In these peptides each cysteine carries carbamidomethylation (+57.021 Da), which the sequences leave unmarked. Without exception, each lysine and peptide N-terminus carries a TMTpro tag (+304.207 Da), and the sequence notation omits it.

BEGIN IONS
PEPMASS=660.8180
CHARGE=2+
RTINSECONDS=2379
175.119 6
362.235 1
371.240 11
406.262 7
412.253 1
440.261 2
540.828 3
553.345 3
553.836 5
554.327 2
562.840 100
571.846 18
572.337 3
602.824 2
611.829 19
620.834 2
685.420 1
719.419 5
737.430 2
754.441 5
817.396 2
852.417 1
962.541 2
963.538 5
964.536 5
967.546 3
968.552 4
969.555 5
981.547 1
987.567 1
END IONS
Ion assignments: y1+ 175.119, y3+ 371.240, b1+ 406.262, y4-H3PO4+ 440.261, y5-H3PO4+ 553.345, y7-H3PO4+ 817.396, b3-H3PO4+ 572.337, b4-H3PO4+ 685.420, b5-H3PO4+ 852.417, precursor-H3PO4++ 611.829
Proposed peptide: TPS(ph)IS(ph)PVR
Probability: 65%
Close rivals: T(ph)PSIS(ph)PVR [30%]
Protein: Catenin delta-2 (CTNND2, Q9UQB3) | Location: 1056-1063 | Taxon: Homo sapiens | Precursor neutral mass: 1319.621 Da

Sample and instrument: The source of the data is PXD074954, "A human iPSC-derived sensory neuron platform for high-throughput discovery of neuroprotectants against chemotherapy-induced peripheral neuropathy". The specimen is from Homo sapiens. The sample: run type: fraction series; extract: Fe-NTA phosphopeptide enrichment; fraction: 7. enzyme=trypsin. How were the spectra acquired? On Orbitrap Ascend, using HCD.